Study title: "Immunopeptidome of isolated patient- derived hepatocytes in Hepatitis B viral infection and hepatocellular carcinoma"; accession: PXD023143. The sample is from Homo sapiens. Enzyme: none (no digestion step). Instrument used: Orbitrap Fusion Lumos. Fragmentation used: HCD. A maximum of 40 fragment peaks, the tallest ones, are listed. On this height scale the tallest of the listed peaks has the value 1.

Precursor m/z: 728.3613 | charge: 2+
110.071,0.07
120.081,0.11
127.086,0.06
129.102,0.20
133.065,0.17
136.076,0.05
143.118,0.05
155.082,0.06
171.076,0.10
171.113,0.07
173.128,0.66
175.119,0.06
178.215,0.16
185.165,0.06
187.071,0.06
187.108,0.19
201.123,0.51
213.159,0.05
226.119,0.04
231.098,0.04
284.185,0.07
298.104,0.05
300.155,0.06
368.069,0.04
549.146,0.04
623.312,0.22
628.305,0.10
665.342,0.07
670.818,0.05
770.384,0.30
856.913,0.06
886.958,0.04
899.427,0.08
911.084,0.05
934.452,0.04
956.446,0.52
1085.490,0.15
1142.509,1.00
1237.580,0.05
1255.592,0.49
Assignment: TVIGEGEFGEVYR (0.99)
Modifications: none; Formula: C65H98N16O22; Monoisotopic mass: 1454.7042 Da; Precursor mass error: +2.7 ppm; Intensity explained: 74%; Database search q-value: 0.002; Protein's organism: Homo sapiens; Neutral mass: 1454.708 Da
Peak labels: {"y1": 175.119, "y5": 623.312, "y6": 770.384, "y7": 899.427, "y8": 956.446, "y9": 1085.490, "y10": 1142.509, "y11": 1255.592, "y11^2+": 628.305, "b2": 201.123, "y11-H2O": 1237.580, "a2": 173.128, "IG-CO internal": 143.118, "IG internal": 171.113, "VI-CO internal": 185.165, "GE internal": 187.071, "VI internal": 213.159, "IGE internal": 300.155, "imm F": 120.081, "imm Y": 136.076}